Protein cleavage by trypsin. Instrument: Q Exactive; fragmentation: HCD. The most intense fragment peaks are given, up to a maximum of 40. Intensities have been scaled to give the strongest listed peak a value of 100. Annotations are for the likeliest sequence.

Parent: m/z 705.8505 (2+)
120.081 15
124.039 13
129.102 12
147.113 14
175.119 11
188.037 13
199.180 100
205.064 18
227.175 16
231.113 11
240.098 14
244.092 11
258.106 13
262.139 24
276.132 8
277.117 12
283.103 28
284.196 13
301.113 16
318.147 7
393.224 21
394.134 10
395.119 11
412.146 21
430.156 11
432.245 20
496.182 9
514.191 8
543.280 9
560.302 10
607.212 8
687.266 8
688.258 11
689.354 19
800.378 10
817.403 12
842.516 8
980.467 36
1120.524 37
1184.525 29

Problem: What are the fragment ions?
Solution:
147.113 y1
262.139 y2
432.245 y4
560.302 y5
817.403 y7
980.467 y8
1184.525 y10
227.175 b2
284.196 b3
129.102 y1-H2O
543.280 y5-NH3
800.378 y7-NH3
1120.524 y10-CH4SO
199.180 a2
205.064 GM(ox) internal
240.098 QE-H2O internal
258.106 QE internal
318.147 IGM(ox) internal
496.182 GM(ox)YQ internal

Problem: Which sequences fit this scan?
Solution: LIGM(ox)YQEQGIDK
Certainty: high, 99%
Could also be: none close